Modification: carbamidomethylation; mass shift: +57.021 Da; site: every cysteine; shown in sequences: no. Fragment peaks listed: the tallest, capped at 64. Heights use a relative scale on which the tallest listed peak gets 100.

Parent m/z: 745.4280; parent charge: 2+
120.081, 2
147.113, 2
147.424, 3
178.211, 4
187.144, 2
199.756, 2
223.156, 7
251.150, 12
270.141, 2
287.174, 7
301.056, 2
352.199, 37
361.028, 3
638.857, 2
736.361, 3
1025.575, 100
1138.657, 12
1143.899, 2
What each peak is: 1025.575 [y9], 1138.657 [y10 +L], 352.199 [b3 +TIH], 187.144 [a2], 223.156 [int(IH-CO)], 251.150 [int(IH)]
Likeliest peptide: TIHLPNQTITVPR (tentative)
Observed mass: 1488.841 Da

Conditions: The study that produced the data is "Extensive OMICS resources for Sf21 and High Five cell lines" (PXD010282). The study covers Spodoptera frugiperda and Trichoplusia ni. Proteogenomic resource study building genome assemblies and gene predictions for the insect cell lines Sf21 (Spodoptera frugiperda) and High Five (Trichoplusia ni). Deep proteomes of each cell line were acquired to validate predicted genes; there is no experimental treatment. Experimental condition: strain: High Five; material: cells; extract: tryptic peptides, high pH reversed-phase prefractionated; method: MaxQuant Andromeda peak list, HCD FTMS. Protease used: trypsin. These are deconvoluted peaks, so an ion of higher charge, the precursor included, can appear at its 1+ m/z.